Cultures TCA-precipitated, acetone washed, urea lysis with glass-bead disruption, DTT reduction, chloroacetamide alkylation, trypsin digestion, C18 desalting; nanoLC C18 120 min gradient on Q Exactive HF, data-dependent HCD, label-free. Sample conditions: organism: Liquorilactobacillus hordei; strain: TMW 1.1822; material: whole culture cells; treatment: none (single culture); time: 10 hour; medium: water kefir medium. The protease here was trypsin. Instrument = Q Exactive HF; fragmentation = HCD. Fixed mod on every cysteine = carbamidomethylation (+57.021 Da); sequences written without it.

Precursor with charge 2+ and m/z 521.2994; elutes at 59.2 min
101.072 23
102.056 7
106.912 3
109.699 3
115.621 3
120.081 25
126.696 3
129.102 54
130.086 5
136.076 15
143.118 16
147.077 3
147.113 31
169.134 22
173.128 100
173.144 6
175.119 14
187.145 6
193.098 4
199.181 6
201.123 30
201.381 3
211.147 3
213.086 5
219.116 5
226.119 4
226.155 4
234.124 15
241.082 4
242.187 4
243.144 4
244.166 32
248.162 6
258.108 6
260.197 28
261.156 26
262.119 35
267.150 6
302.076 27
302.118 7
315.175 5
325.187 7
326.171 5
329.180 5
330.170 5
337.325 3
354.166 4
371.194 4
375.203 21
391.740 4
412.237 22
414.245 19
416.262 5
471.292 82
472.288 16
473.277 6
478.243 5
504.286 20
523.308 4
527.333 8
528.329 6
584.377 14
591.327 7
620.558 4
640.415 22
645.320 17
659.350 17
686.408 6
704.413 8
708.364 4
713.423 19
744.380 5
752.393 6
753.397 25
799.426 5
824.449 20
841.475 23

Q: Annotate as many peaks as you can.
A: {"y1 +K": 147.113, "y2 +N": 261.156, "y4 +PL": 471.292, "y5 +L": 584.377, "y6 +E": 713.423, "y7 +Q": 841.475, "b2 +SL": 201.123, "b3 +Q": 329.180, "y1-H2O": 129.102, "y1-NH3": 130.086, "y2-H2O": 243.144, "y7-NH3": 824.449, "y7-H2O++": 412.237, "a2": 173.128, "internal PLN": 325.187, "internal LQE": 371.194, "imm. Q": 101.072, "imm. E": 102.056}

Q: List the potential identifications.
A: SLQELPLNK
Probability: 99%
Alternative assignments: none

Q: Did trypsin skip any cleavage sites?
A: It has none.